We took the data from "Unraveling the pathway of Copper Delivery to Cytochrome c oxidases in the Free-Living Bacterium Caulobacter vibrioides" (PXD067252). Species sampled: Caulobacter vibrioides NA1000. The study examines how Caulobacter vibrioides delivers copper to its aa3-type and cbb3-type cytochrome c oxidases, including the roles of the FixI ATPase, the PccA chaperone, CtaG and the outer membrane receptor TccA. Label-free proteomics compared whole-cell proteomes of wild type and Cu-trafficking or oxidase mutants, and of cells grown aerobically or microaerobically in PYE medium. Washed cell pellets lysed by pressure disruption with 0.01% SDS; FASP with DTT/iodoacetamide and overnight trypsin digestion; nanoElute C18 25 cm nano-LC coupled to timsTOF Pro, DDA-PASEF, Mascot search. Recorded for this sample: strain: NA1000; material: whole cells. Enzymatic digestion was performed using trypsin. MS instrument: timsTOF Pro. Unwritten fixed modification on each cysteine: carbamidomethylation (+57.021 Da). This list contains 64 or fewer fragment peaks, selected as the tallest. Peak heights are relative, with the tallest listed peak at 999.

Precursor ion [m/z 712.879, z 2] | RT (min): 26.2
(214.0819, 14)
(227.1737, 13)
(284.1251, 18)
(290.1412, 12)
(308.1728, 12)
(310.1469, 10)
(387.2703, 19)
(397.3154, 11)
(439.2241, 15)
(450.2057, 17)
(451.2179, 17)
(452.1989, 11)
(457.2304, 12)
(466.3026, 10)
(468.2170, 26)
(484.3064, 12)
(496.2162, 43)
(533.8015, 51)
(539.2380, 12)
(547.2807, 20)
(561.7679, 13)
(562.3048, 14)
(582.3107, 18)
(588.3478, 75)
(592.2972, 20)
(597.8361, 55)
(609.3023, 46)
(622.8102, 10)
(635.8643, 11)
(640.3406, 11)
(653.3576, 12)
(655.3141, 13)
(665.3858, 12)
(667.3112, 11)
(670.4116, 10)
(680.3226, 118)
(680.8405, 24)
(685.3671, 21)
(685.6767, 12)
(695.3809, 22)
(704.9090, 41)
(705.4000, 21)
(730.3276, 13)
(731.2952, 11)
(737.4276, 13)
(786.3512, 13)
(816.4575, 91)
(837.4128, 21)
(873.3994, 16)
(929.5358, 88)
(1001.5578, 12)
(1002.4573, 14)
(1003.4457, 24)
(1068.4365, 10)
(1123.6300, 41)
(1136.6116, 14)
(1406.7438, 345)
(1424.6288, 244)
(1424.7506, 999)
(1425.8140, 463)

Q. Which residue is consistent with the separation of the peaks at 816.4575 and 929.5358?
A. The spacing of 113.0783 matches leucine or isoleucine (L/I), whose residue mass is 113.0841.

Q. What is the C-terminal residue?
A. Residue: arginine (R).

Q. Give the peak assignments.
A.
290.14  y2+ +DR
588.35  y5+ +GLK
816.46  y7+ +ID
929.54  y8+ +L
533.80  y9++ +H
1123.63  y10+ +G
597.84  y11++ +A
496.22  b5+
609.30  b6+ +L
837.41  b8+ +ID
685.37  y6-H2O+
284.13  b3-H2O+
1424.75  p+

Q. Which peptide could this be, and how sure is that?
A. ETAGHLIDGLKDR 99%

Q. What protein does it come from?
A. tRNA 2-methylthioadenosine synthase-like protein (CCNA_03798, A0A0H3CEE4), residues 146 to 158.

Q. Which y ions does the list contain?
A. y2, y5, y7, y8, y9, y10 and y11.

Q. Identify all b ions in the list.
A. b5, b6 and b8.